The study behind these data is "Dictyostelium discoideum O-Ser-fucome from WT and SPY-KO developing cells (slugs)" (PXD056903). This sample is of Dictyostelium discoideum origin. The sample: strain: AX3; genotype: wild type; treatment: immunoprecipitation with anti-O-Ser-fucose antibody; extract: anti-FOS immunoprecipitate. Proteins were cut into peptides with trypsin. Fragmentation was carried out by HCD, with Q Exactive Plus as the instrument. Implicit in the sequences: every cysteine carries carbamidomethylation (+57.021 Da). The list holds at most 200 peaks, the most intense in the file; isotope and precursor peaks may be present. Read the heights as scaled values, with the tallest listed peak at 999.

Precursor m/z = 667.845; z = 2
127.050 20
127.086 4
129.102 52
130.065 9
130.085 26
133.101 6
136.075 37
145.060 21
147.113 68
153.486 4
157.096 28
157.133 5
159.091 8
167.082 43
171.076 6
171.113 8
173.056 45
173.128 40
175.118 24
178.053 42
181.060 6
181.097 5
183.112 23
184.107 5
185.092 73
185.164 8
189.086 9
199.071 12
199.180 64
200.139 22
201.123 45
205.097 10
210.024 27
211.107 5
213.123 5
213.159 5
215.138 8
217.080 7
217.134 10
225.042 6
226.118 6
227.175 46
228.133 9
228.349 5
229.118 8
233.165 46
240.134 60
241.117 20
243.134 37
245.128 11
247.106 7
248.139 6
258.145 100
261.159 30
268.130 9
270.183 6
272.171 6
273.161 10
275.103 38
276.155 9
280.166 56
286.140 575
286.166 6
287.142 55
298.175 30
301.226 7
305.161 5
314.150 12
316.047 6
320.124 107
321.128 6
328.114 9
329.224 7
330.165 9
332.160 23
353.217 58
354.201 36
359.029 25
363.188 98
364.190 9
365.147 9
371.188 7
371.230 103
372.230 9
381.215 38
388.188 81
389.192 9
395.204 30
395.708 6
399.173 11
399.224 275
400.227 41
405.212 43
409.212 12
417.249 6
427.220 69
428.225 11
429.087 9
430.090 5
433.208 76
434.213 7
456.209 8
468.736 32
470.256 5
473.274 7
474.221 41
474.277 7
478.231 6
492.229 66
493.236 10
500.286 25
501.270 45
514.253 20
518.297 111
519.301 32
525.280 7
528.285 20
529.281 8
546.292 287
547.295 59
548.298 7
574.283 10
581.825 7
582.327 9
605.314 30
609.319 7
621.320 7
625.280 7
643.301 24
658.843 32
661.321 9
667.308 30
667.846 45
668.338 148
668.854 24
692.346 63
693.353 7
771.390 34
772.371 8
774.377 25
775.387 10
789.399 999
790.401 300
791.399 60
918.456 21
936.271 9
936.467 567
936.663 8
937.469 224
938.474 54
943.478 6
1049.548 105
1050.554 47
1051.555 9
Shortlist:
  GDLLFPSIESEK: 99%
Modified residues: none; Chemical formula: C60H95N13O21; Calculated monoisotopic mass: 1333.6765 Da; Explained intensity: 80%; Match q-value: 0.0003; From protein: Small ribosomal subunit protein eS27 (rps27, Q8T1V4); Location: 6-17; Taxon: Dictyostelium discoideum; Order not shown by the fragments: G1-D2
Fragment annotation: 129.102 (y1-H2O), 130.085 (y1-NH3), 145.060 (a2), 147.113 (y1), 157.096 (int PS-CO), 167.082 (int PS-H2O), 173.056 (b2), 173.128 (int SI-CO), 183.112 (int SI-H2O), 185.092 (int PS), 189.086 (int ES-CO), 199.071 (int ES-H2O), 199.180 (int LL-CO), 201.123 (int SI), 215.138 (int IE-CO), 217.080 (int ES), 217.134 (int FP-CO), 227.175 (int LL), 229.118 (int DL), 233.165 (int LF-CO), 243.134 (int IE), 245.128 (int FP), 258.145 (a3), 261.159 (int LF), 268.130 (b3-H2O), 276.155 (y2), 280.166 (int PSI-H2O), 286.140 (b3), 287.142 (b3 13C), 298.175 (int PSI), 314.150 (int FPS-H2O), 330.165 (int SIE), 332.160 (int FPS), 363.188 (y3), 364.190 (y3 13C), 371.230 (a4), 372.230 (a4 13C), 381.215 (b4-H2O), 395.204 (y7^2), 395.708 (y7^2 13C), 399.224 (b4), 400.227 (b4 13C), 427.220 (int PSIE), 428.225 (int PSIE 13C), 468.736 (y8^2), 474.221 (y4-H2O), 492.229 (y4), 493.236 (y4 13C), 514.253 (int PSIES), 518.297 (a5), 519.301 (a5 13C), 525.280 (y9^2), 528.285 (b5-H2O), 546.292 (b5), 547.295 (b5 13C), 548.298 (b5 13C2), 581.825 (y10^2), 582.327 (y10^2 13C), 605.314 (y5), 658.843 (p-H2O^2), 667.846 (p^2), 692.346 (y6), 693.353 (y6 13C), 771.390 (y7-H2O), 772.371 (y7-NH3), 789.399 (y7), 790.401 (y7 13C), 791.399 (y7 13C2), 918.456 (y8-H2O), 936.467 (y8), 937.469 (y8 13C), 938.474 (y8 13C2), 1049.548 (y9), 1050.554 (y9 13C), 1051.555 (y9 13C2)